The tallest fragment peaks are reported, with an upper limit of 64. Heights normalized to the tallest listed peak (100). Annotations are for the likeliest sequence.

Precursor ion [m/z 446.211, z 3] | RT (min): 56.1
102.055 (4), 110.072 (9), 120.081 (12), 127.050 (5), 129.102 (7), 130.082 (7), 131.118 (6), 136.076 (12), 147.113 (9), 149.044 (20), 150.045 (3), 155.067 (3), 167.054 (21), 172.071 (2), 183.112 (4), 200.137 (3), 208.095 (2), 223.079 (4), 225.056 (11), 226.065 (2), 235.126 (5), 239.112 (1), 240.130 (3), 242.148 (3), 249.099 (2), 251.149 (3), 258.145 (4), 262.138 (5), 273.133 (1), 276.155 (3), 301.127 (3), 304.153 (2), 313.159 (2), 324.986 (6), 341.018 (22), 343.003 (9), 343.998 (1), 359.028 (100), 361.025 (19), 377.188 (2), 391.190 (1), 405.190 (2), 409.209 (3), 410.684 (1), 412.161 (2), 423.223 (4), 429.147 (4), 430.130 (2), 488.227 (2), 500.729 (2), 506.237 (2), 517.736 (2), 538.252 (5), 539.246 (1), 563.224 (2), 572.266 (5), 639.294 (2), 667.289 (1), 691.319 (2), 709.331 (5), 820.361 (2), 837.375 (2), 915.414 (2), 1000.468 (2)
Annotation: 147.113: y1 +K, 276.155: y2 +E, 423.223: y3 +F, 538.252: y4 +D, 667.289: y5 +E, 915.414: y7 +TF, 172.071: b2 +GN, 262.138: b5^2 +LHT, 129.102: y1-18, 258.145: y2-18, 517.736: y8-18^2, 405.190: b4-17, 506.237: b5-17, 102.055: immonium E, 110.072: immonium H, 120.081: immonium F
Suggested sequence: GNLHTFEDFEK [99%]
PTMs: none | Chemical formula: C60H85N15O20 | Calculated mass: 1335.6095 Da | Matched intensity: 18% | Bonds covered: 8 of 10 | Species: Streptococcus pneumoniae | Precursor neutral mass: 1335.611 Da | Residues whose order the peaks leave open: G1-N2, L3-H4

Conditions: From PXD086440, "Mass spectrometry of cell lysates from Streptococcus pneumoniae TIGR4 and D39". The study covers Streptococcus pneumoniae TIGR4 and Streptococcus pneumoniae D39. Filtered lysates separated on Superdex 75 SEC; fractions 4-5 concentrated (10 kDa cutoff), run on 12% SDS-PAGE, Coomassie-stained bands excised and trypsin-digested; LC-MS/MS on Q Exactive HF. The sample: strain: TIGR4; genotype: wild type; material: cell lysate; extract: size-exclusion fractions 4-5, >10 kDa, SDS-PAGE band. Digestion enzyme: trypsin. The measurements were made on Q Exactive HF.